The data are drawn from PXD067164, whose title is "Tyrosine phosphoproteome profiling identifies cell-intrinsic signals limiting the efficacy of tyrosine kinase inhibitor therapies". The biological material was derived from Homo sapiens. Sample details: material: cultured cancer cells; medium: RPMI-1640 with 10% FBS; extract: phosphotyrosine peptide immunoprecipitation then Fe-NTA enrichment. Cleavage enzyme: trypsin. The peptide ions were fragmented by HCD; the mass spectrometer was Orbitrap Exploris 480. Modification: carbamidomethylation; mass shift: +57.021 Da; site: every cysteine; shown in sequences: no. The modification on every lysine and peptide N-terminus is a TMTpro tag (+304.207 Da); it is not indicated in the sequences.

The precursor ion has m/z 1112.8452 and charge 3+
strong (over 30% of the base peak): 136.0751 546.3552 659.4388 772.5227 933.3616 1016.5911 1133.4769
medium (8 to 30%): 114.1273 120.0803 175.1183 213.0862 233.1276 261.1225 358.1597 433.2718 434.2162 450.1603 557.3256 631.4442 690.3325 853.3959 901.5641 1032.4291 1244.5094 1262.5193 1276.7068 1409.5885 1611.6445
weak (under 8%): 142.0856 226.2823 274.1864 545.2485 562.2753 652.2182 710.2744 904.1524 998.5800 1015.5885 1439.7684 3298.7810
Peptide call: QLIIEDPYYGNDSDFETVY(ph)QQCVR (prob. 0.99)
Molecular formula: C138[13C]7H216N33[15N]2O51PS | Theoretical neutral mass: 3335.5018 Da | Mass error: +3.6 ppm | Organism: Homo sapiens
Fragment matches:
ion	m/z
y1	175.1183
y2	274.1864
y3	434.2162
y4	562.2753
y5	690.3325
y6	933.3616
y7	1032.4291
y8	1133.4769
y9	1262.5193
y10	1409.5885
y12	1611.6445
b1	433.2718
b2	546.3552
b3	659.4388
b4	772.5227
b5	901.5641
b6	1016.5911
b8	1276.7068
b9	1439.7684
y4-NH3	545.2485
y9-H2O	1244.5094
b6-H2O	998.5800
a3	631.4442
internal DP	213.0862
internal PY-CO	233.1276
internal PY	261.1225
internal IED	358.1597
internal YGND	450.1603
internal PYYGND	710.2744
F immonium	120.0803
Y immonium	136.0751